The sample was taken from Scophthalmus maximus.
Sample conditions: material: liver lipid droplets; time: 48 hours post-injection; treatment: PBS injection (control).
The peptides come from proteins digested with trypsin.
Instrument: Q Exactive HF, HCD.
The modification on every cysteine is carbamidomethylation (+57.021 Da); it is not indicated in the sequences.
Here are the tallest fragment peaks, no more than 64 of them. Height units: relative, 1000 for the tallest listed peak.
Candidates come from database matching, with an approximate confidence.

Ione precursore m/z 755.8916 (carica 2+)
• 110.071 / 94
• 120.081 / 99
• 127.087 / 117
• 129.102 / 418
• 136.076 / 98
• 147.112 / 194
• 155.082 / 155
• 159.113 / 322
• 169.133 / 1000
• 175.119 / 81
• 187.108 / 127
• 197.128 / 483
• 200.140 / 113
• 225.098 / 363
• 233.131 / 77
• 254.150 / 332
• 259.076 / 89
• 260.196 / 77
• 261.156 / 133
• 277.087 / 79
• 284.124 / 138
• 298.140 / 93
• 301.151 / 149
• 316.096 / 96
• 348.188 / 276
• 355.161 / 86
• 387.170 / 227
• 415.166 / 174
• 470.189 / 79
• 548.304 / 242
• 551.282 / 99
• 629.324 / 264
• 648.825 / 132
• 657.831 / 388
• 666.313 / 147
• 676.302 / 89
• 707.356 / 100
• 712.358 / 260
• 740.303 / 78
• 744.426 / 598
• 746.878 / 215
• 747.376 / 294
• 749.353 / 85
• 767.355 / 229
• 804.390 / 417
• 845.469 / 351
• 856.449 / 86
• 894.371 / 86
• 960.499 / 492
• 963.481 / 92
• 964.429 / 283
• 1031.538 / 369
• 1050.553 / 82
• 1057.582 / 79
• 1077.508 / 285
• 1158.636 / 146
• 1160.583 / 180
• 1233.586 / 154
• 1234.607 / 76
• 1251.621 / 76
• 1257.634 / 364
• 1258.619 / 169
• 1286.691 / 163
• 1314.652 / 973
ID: PVGPEADTPVSLSNK (90%)
Modifications: none | Chemical formula: C65H107N17O24 | Calculated monoisotopic mass: 1509.7675 Da | Backbone bonds with an ion: 11 of 14 | Residues whose order the peaks leave open: P1-V2, P9-V10, S11-L12
Ion assignments: 127.087 int(GP-CO) | 129.102 y1-H2O | 147.112 y1 | 155.082 int(GP) | 159.113 int(VS-CO) | 169.133 a2 | 187.108 int(VS) | 197.128 b2 | 254.150 b3 | 261.156 y2 | 284.124 int(GPE) | 298.140 int(PEA) | 348.188 y3 | 355.161 int(GPEA) | 548.304 y5 | 551.282 b6 | 629.324 y12^2 | 648.825 y13-H2O^2 | 657.831 y13^2 | 666.313 b7 | 744.426 y7 | 747.376 parent-NH3^2 | 749.353 b8-H2O | 767.355 b8 | 845.469 y8 | 960.499 y9 | 963.481 b10 | 1031.538 y10 | 1160.583 y11 | 1257.634 y12 | 1314.652 y13